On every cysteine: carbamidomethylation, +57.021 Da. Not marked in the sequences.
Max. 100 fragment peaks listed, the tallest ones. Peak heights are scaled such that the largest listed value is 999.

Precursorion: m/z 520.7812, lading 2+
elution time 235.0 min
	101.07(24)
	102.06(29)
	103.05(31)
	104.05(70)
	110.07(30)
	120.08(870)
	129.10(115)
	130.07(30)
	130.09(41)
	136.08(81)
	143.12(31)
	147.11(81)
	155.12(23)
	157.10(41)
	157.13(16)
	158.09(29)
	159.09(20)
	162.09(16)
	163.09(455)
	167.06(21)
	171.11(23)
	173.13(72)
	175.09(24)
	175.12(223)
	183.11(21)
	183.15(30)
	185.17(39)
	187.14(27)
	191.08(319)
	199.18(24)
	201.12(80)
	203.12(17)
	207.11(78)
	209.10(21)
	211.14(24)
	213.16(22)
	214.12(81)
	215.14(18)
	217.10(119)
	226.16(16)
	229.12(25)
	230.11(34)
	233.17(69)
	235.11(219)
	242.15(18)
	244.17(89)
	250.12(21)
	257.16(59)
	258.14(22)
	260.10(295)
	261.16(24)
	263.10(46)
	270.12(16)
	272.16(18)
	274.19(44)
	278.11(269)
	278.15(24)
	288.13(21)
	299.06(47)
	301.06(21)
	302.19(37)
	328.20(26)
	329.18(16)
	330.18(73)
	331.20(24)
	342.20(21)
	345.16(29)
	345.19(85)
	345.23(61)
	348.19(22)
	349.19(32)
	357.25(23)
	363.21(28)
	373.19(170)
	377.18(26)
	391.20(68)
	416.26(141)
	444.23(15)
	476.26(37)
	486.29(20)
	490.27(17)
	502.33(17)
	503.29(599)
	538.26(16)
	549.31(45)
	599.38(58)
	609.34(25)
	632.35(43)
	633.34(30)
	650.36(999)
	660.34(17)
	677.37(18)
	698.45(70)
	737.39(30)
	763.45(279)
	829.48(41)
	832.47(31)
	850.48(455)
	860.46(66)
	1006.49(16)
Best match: (carb)-FSLFSAAVR
Match probability: 99%
Elemental formula: C48H73N13O13; Share of listed intensity explained: 76%; Bond coverage: 8 of 8; Order not shown by the fragments: none
Annotation: 120.08 (immonium F) | 143.12 (int AV-CO) | 158.09 (y(1)-NH3) | 163.09 (a(1)) | 171.11 (int AV) | 173.13 (int SL-CO) | 175.12 (y(1)) | 183.11 (int SL-H2O) | 191.08 (b(1)) | 201.12 (int SL) | 207.11 (int FS-CO) | 217.10 (int FS-H2O) | 230.11 (int SAA) | 233.17 (int LF-CO) | 235.11 (int FS) | 242.15 (int AAV) | 250.12 (a(2)) | 257.16 (y(2)-NH3) | 260.10 (b(2)-H2O) | 261.16 (int LF) | 274.19 (y(2)) | 278.11 (b(2)) | 328.20 (y(3)-NH3) | 329.18 (int SAAV) | 330.18 (int SLF-H2O) | 345.23 (y(3)) | 348.19 (int SLF) | 363.21 (a(3)) | 373.19 (b(3)-H2O) | 377.18 (int FSAA) | 391.20 (b(3)) | 416.26 (y(4)) | 503.29 (y(5)) | 538.26 (b(4)) | 632.35 (y(6)-H2O) | 633.34 (y(6)-NH3) | 650.36 (y(6)) | 763.45 (y(7)) | 832.47 (y(8)-H2O) | 850.48 (y(8))

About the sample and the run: The origin of the sample is Homo sapiens. Experimental condition: material: cell line; strain: SNU119. Enzymatic digestion was performed using trypsin. For these spectra the fragmentation method was HCD.